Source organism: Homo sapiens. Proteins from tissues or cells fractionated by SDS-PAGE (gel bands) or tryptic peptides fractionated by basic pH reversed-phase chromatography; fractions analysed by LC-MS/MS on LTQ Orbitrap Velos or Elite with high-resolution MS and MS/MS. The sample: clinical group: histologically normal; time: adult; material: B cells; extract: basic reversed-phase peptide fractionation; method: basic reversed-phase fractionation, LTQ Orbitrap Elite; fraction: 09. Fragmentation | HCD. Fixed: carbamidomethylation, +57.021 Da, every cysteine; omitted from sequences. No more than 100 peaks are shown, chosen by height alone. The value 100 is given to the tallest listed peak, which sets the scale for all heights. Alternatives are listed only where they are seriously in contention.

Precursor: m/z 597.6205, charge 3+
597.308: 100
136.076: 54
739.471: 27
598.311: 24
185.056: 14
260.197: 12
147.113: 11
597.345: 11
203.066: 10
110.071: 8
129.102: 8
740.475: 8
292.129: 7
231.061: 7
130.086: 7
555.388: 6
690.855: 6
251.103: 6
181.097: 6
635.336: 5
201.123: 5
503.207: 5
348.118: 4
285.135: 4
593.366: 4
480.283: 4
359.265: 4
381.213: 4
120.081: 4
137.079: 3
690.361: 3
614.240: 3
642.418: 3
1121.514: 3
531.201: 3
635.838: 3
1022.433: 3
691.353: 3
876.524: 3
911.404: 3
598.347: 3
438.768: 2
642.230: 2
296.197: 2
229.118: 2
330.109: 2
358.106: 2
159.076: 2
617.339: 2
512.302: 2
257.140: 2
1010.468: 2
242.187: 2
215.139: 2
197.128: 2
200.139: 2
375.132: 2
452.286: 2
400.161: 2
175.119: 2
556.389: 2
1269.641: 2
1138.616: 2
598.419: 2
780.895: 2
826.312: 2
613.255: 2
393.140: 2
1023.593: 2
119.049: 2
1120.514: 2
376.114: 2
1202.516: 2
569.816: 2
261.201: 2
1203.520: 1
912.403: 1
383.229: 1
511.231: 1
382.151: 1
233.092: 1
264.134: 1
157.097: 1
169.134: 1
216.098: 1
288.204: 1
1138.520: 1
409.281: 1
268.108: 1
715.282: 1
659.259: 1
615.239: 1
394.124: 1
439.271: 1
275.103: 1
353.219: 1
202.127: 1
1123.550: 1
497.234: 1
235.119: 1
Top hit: DDYQMDFHPSPVVLK [99%]
Mods: none | Cleavages seen: 12 of 14 | From protein: Mitofusin-2 (MFN2, O95140) | Residues: 446-460
Marked peaks: 147.113 y1, 260.197 y2, 359.265 y3, 555.388 y5, 642.418 y6, 739.471 y7, 876.524 y8, 438.768 y8(2+), 1023.593 y9, 512.302 y9(2+), 1138.616 y10, 569.816 y10(2+), 635.336 y11(2+), 780.895 y13(2+), 231.061 b2, 394.124 b3, 129.102 y1-H2O, 130.086 y1-NH3, 242.187 y2-H2O, 690.361 y12-H2O(2+), 690.855 y12-NH3(2+), 376.114 b3-H2O, 203.066 a2, 169.134 internal PV-CO, 197.128 internal PV, 235.119 internal HP, 257.140 internal FH-CO, 264.134 internal YQ-CO, 285.135 internal FH, 292.129 internal YQ, 296.197 internal PVV, 375.132 internal QMD, 381.213 internal PSPV, 383.229 internal SPVV, 400.161 internal DFH, 409.281 internal PVVL, 480.283 internal PSPVV, 531.201 internal MDFH, 593.366 internal PSPVVL, 110.071 imm(H), 120.081 imm(F), 136.076 imm(Y), 137.079 imm(Y) 13C, 261.201 y2 13C, 439.271 y8(2+) 13C, 556.389 y5 13C, 635.838 y11(2+) 13C, 691.353 y12-NH3(2+) 13C, 740.475 y7 13C